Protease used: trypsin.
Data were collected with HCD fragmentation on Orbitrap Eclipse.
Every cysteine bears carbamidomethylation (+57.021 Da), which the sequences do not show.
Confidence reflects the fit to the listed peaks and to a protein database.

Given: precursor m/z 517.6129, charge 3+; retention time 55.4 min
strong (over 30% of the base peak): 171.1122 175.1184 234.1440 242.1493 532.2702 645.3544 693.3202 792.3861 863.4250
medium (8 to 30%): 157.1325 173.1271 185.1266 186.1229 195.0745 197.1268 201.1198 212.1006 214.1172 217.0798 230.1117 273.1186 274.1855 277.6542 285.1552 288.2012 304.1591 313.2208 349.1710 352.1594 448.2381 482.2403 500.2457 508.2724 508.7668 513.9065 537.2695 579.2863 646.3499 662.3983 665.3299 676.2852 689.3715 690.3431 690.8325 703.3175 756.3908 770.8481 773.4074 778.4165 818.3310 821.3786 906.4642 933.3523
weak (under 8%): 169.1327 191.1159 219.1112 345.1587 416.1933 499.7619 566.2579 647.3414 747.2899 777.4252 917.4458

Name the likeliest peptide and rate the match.
1) SLQHAQLQLEEVR (0.99)

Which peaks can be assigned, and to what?
175.1184 is y1 +R, 274.1855 is y2 +V, 532.2702 is y4 +EE, 645.3544 is y5 +L, 773.4074 is y6 +Q, 201.1198 is b2 +SL, 537.2695 is b5 +QHA, 665.3299 is b6 +Q, 778.4165 is b7 +L, 906.4642 is b8 +Q, 756.3908 is y6-NH3, 448.2381 is b4-H2O, 173.1271 is a2
Another precursor seems to contribute: GLAVNMVDSK [z=2] - 171.1122 is b2, 234.1440 is y2, 242.1493 is b3, 349.1710 is y3, 693.3202 is y6, 792.3861 is y7, 863.4250 is y8